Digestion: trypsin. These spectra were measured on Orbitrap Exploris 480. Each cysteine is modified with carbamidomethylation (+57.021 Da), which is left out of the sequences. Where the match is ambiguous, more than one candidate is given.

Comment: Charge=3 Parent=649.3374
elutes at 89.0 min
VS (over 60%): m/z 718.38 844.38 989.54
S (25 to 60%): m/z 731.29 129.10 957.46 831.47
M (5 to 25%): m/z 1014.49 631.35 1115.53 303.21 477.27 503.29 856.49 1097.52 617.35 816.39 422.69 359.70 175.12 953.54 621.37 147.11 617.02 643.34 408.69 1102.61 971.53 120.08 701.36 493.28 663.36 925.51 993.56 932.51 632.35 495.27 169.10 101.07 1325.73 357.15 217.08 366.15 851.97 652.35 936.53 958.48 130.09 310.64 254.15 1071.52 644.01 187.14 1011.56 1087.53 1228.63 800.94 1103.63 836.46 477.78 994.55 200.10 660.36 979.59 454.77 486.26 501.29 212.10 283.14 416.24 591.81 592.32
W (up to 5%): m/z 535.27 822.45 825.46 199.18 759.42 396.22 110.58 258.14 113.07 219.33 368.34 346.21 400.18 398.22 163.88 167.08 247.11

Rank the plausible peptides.
DEDRSQILGTISQAEKR, very high, 99%

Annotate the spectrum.
ion	m/z
y6	718.38
b7	844.38
y9	989.54
b6	731.29
b8	957.46
y7	831.47
b9	1014.49
y5	631.35
b10	1115.53
y2	303.21
y4	503.29
b10-H2O	1097.52
a7	816.39
b7^2	422.69
y6^2	359.70
y1	175.12
precursor-H2O^3	643.34
y10	1102.61
y9-H2O	971.53
y6-NH3	701.36
y8	932.51
y9^2	495.27
imm. Q	101.07
b6-H2O^2	357.15
a2	217.08
b6^2	366.15
b11	1228.63
int(QA)	200.10
y4-NH3	486.26
y7^2	416.24
int(EK)	258.14

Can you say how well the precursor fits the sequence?
Since the calculated m/z is 649.3361, the error works out to +2.0 ppm.